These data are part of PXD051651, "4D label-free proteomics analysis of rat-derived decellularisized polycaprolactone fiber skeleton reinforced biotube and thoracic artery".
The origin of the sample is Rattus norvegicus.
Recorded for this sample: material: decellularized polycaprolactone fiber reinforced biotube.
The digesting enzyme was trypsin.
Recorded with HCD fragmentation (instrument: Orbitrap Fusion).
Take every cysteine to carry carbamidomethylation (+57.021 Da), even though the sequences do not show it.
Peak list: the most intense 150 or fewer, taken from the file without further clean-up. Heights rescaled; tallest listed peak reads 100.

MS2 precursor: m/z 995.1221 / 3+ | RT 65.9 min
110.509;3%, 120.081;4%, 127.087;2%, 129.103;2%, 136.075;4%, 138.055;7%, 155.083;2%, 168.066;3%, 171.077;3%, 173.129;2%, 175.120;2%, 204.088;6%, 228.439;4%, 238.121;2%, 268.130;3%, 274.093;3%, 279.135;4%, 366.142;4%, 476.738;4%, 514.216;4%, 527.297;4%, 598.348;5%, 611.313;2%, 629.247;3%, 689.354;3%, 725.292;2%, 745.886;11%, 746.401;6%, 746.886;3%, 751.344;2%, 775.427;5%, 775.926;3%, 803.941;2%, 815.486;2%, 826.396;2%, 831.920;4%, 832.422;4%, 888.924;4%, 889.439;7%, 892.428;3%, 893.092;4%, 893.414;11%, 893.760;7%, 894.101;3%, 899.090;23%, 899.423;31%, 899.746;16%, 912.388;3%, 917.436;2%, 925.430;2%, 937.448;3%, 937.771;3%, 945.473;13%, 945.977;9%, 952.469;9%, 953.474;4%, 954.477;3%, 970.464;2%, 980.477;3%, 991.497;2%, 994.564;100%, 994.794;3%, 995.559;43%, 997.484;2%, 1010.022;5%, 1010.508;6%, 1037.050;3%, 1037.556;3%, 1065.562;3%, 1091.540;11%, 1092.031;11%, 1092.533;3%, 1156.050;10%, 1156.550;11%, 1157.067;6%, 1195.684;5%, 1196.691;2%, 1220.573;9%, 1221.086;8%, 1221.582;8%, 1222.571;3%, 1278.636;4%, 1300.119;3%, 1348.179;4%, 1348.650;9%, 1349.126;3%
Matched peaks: imm. Y 136.08, y1 175.12, int(PGTEE) 514.22, y5 527.30, y14²⁺ 689.35, y15²⁺ 745.89, y8 826.40, y17²⁺ 831.92, y17²⁺ isotope 832.42, y18²⁺ 888.92, y26³⁺ 899.09, y26³⁺ isotope 899.42, y19²⁺ 945.47, y19²⁺ isotope 945.98, y10 980.48, y21²⁺ 1091.54, y22²⁺ 1156.05, y22²⁺ isotope 1156.55, y23²⁺ 1220.57
Proposed peptide: (+42.01)-MDPGTEEYELNGDLRPGSPGSPDASPPR (probable)
Theoretical neutral mass: 2982.3301 Da
Bond coverage: 13 of 27
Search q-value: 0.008
From protein: Ninjurin-1 (Ninj1, P70617)
Organism: Rattus norvegicus
Observed mass: 2982.344 Da
Residues whose order the peaks leave open: M1-D2, P3-T5, Y8-E9, G12-D13, R15-S18, P19-G20, S21-D23, A24-P27